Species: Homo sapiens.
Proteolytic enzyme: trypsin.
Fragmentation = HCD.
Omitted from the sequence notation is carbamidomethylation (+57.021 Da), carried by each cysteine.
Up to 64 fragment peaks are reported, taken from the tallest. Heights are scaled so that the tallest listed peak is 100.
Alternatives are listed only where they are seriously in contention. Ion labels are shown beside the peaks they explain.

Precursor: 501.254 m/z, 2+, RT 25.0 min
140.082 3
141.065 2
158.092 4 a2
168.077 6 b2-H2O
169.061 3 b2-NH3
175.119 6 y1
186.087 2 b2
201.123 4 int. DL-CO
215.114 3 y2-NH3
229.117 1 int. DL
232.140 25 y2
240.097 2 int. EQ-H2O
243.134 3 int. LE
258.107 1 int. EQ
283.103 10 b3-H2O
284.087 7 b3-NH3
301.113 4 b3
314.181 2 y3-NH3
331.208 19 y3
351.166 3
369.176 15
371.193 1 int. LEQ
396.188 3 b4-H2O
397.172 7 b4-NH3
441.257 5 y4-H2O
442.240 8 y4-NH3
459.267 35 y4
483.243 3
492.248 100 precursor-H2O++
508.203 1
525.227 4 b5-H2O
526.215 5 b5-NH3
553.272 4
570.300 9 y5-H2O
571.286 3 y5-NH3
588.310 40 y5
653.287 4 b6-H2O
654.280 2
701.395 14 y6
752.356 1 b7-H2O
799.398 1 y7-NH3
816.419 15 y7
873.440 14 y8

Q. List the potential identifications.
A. QGDLEQVGR
Assignment confidence: confident, 99%
Lower-ranked matches: n/a

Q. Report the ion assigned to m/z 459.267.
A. The peak at m/z 459.267 is y4: the last 4 residues (QVGR), charge 1+.